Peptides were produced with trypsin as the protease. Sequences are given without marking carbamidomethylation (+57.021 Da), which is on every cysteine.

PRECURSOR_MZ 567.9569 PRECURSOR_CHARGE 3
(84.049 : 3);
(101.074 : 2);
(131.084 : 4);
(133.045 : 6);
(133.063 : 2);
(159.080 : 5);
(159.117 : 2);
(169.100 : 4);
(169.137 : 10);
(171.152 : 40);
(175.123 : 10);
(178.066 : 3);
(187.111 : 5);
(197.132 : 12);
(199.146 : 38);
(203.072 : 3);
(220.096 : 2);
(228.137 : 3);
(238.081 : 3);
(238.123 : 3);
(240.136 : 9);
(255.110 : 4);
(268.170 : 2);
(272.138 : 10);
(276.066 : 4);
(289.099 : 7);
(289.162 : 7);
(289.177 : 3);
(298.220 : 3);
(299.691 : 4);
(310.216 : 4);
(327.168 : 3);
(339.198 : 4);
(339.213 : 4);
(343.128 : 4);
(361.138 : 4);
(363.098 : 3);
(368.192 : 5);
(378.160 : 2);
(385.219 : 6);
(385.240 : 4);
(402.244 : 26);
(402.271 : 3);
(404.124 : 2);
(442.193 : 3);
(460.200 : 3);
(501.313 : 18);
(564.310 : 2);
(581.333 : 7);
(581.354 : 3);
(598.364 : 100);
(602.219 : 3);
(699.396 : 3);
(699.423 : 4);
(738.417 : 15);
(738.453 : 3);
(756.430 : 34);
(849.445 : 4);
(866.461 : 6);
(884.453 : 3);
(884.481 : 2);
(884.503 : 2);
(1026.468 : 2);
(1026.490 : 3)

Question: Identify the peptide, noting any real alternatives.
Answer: VVVSASDCQGTPVLNR
Estimated confidence: 99%
Close rivals: none

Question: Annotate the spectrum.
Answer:
  289.162 y2
  402.244 y3
  501.313 y4
  598.364 y5
  299.691 y5++
  699.423 y6
  756.430 y7
  884.503 y8
  199.146 b2
  385.240 b4
  272.138 y2-NH3
  385.219 y3-NH3
  581.333 y5-NH3
  738.417 y7-H2O
  171.152 a2
  276.066 DC internal
  363.098 SDC internal
  404.124 DCQ internal

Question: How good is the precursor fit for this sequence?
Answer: -1.6 ppm, based on a calculated m/z of 567.9578.

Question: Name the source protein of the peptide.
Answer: Uncharacterized protein (CV728_00380, A0A0B2EVQ1, Helicobacter pylori), residues 250 to 265 (not unique: other genes encoding it, 25).